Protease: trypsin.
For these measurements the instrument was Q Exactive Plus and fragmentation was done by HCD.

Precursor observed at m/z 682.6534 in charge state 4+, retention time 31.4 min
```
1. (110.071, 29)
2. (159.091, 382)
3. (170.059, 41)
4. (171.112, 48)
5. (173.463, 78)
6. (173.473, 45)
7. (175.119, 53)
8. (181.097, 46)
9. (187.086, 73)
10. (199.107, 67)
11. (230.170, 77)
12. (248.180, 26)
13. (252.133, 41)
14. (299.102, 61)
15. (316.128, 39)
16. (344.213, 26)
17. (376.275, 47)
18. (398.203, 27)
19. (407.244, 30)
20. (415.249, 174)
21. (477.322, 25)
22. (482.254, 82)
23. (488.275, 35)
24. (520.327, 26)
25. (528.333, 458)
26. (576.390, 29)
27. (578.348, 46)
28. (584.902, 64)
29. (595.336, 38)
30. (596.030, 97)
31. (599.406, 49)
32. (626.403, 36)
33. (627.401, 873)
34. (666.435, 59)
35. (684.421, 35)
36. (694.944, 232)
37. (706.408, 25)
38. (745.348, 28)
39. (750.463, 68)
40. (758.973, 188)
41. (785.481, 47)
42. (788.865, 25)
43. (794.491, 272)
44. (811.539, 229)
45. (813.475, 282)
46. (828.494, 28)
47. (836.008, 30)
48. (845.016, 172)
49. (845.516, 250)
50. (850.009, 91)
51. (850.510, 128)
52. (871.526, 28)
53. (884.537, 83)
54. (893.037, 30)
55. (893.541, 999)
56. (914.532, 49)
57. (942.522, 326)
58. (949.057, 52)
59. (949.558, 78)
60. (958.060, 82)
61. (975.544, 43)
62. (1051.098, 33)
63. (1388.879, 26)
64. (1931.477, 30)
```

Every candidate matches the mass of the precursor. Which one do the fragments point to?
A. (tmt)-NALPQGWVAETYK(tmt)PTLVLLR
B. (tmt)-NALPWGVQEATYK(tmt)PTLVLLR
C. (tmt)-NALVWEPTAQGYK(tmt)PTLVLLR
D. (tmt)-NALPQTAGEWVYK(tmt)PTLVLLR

(C)
b and y ions matched in the spectrum: 7 for A, 7 for B, 19 for C and 7 for D.

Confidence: near certain, 99%
Peaks accounted for: [(159.091, "imm W"), (171.112, "internal PT-CO"), (175.119, "y1"), (181.097, "internal PT-H2O"), (199.107, "internal PT"), (230.170, "whole tag"), (316.128, "internal WE"), (344.213, "b1"), (398.203, "internal PTAQ"), (415.249, "b2"), (528.333, "b3"), (576.390, "y8-NH3^2"), (578.348, "internal GYK(tmt)"), (584.902, "y8^2"), (596.030, "y14^3"), (599.406, "a4"), (627.401, "b4"), (666.435, "y9^2"), (694.944, "y10^2"), (706.408, "internal QGYK(tmt)"), (750.463, "y11-NH3^2"), (758.973, "y11^2"), (785.481, "y12-H2O^2"), (794.491, "y12^2"), (811.539, "y7"), (813.475, "b5"), (836.008, "y13-H2O^2"), (845.016, "y13^2"), (845.516, "y13^2 M+1"), (884.537, "y14-H2O^2"), (893.541, "y14^2"), (914.532, "a6"), (942.522, "b6"), (949.057, "y15-H2O^2"), (949.558, "y15-NH3^2"), (958.060, "y15^2"), (1051.098, "y16^2"), (1388.879, "y10")]